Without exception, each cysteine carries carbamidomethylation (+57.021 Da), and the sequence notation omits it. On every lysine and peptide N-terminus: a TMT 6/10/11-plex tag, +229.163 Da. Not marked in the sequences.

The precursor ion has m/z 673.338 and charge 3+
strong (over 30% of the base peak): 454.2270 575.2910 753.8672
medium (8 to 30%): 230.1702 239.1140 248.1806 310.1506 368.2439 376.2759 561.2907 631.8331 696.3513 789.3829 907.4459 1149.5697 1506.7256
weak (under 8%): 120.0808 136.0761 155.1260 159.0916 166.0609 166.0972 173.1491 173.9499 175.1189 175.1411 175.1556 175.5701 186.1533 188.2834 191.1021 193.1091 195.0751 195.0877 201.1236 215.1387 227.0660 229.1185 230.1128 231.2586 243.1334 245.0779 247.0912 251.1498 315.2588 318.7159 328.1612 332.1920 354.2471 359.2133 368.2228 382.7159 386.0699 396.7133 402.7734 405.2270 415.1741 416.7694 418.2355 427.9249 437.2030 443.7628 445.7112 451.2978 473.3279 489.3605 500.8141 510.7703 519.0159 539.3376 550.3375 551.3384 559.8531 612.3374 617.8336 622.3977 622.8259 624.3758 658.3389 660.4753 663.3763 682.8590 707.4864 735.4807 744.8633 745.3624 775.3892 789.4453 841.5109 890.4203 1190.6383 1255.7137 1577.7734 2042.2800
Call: RYNEDLELEDAIHTA [confident, 99%]
PTMs: only the fixed ones
Elemental formula: C84[13C]4H137N22[15N]O31
Monoisotopic mass: 2016.9955 Da
Explained intensity: 66%
Taxon: Homo sapiens
Precursor neutral mass: 2016.992 Da
Cleavage: one end was not made by the enzyme
Stretches of unproven order: R1-N3, T14-A15
Explained peaks: 136.08 (immonium Y); 191.10 (y2); 201.12 (int DL-CO); 215.14 (int LE-CO); 227.07 (int ED-H2O); 229.12 (int DL); 230.17 (whole tag); 239.11 (int HT); 243.13 (int LE); 245.08 (int ED); 251.15 (int IH); 310.15 (y3-H2O); 328.16 (y3); 332.19 (b3²⁺); 396.71 (b4²⁺); 445.71 (b5-NH3²⁺); 454.23 (b5²⁺); 510.77 (b6²⁺); 575.29 (b7²⁺); 622.83 (b8-H2O²⁺); 631.83 (b8²⁺); 663.38 (b3); 696.35 (b9²⁺); 744.86 (b10-H2O²⁺); 753.87 (b10²⁺); 775.39 (b4-NH3); 789.38 (b11²⁺); 890.42 (b5-NH3); 907.45 (b5); 1149.57 (b7); 1506.73 (b10); 1577.77 (b11)

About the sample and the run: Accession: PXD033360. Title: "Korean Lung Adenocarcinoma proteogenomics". Sample origin: Homo sapiens. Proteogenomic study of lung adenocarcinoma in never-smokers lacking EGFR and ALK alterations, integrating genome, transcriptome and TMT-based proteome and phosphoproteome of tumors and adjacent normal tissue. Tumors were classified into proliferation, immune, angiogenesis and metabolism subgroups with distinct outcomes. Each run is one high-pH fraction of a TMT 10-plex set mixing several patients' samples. The sample: material: lung tissue; clinical group: never-smoker lung adenocarcinoma without EGFR or ALK alteration; extract: tryptic peptides, high-pH reversed-phase fraction, global proteome; fraction: 5. Digest: trypsin. Spectra from Q Exactive, fragmentation method HCD.